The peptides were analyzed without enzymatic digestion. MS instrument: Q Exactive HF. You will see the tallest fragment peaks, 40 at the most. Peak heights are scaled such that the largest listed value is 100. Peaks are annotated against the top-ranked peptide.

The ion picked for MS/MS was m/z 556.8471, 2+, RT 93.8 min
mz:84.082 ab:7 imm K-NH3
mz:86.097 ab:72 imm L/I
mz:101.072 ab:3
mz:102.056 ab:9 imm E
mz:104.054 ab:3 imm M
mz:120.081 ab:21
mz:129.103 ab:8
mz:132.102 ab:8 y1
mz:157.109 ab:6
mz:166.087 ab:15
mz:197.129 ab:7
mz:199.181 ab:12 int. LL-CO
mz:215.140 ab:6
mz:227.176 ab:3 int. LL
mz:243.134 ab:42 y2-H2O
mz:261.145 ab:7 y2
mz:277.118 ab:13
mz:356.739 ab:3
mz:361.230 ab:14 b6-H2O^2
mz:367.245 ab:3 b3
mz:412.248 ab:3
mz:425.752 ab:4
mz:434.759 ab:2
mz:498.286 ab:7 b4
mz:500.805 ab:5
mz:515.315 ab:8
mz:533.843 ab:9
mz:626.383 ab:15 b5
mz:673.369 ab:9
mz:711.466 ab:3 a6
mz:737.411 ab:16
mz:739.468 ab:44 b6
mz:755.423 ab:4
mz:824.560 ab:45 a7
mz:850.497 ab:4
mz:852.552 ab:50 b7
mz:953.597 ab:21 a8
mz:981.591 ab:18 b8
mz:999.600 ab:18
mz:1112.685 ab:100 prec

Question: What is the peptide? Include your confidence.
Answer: RPLMKLLEI
Reliability: confident, 99%

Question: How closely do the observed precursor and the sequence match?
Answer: That is an error of +0.8 ppm, since the calculated m/z is 556.8466.